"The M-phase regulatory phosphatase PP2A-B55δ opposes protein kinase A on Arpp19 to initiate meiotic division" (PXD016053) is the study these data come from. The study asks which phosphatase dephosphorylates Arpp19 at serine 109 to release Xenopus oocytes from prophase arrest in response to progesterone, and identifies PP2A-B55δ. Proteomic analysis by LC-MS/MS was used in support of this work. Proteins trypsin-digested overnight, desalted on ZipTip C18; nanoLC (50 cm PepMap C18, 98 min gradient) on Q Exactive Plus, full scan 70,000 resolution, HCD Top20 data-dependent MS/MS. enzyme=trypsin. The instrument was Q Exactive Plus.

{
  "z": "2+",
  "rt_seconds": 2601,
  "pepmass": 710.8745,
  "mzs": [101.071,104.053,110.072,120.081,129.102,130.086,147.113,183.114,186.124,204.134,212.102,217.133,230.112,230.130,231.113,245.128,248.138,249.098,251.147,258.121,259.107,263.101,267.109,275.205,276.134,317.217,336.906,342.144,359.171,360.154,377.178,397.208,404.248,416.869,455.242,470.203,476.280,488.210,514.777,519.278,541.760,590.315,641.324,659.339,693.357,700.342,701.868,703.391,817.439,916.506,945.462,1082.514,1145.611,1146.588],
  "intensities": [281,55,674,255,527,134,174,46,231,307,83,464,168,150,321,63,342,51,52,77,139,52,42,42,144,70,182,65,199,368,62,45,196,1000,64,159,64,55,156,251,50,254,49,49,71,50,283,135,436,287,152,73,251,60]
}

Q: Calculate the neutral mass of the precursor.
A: A neutral mass of 1419.734 Da follows from (m/z − 1.00728) × 2.

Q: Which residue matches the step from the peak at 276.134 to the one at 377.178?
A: Here the gap is 101.044, a match for threonine (T) with its residue mass of 101.048.

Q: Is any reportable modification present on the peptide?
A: No.

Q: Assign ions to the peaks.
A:
147.113 → y1 +K
204.134 → y2 +G
317.217 → y3 +L
404.248 → y4 +S
519.278 → y5 +D
590.315 → y6 +A
703.391 → y7 +L
817.439 → y8 +N
916.506 → y9 +V
1145.611 → y11 +TQ
276.134 → b2 +QF
377.178 → b3 +T
129.102 → y1-H2O
130.086 → y1-NH3
186.124 → y2-H2O
258.121 → b2-H2O
259.107 → b2-NH3
359.171 → b3-H2O
360.154 → b3-NH3
488.210 → b4-NH3
700.342 → b6-H2O
101.071 → a1
248.138 → a2
701.868 → p-H2O++
212.102 → int TQ-H2O
230.112 → int TQ
120.081 → Imm-F

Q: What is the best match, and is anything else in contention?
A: QFTQVNLADSLGK (99%)

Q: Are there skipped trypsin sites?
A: None present.

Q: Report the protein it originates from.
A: Cystathionine beta-synthase (cbs.L, Q7ZXW6), residues 482 to 494 (shared; other genes: 3).